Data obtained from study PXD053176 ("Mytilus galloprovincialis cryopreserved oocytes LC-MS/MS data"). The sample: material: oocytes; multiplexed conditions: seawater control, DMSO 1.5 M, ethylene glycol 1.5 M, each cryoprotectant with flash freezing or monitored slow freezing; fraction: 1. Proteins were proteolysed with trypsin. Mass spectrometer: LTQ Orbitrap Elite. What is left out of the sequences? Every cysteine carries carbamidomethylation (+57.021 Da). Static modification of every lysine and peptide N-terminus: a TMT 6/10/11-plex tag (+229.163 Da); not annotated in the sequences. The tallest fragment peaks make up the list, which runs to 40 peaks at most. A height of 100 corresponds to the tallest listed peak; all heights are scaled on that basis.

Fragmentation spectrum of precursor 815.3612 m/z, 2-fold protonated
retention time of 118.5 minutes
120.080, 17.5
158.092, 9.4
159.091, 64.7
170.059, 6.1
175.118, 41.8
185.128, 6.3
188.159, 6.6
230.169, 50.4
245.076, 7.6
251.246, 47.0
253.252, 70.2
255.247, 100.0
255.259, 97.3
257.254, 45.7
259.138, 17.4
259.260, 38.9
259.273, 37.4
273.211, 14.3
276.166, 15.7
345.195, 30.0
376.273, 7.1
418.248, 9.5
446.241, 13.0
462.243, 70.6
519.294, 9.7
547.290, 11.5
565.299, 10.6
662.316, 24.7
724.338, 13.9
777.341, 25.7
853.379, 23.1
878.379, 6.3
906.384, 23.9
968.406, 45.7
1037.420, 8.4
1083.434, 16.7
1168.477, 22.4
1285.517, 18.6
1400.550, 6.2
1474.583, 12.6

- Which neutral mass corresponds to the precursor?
  1628.708 Da, obtained as 2 × (m/z − 1.00728).

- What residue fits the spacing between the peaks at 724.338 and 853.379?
  The interval measures 129.041 and matches glutamate (E), residue mass 129.043.

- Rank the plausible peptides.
  - DTTN[Deamidated]DEFDWTR - almost certain

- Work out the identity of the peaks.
  imm(F) = 120.080; y1-NH3 = 158.092; imm(W) = 159.091; y1 = 175.118; intact tag = 230.169; int(DE) = 245.076; y2-NH3 = 259.138; y2 = 276.166; b1 = 345.195; a2 = 418.248; b2 = 446.241; y3 = 462.243; a3 = 519.294; b3 = 547.290; b4 = 662.316; y5 = 724.338; b5 = 777.341; y6 = 853.379; b6 = 906.384; y7 = 968.406; y8 = 1083.434; b8 = 1168.477; y10 = 1285.517

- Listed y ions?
  y1, y2, y3, y5, y6, y7, y8 and y10.

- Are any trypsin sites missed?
  Missed cleavages: none.

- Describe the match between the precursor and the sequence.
  Calc. m/z 815.3651, error -4.8 ppm.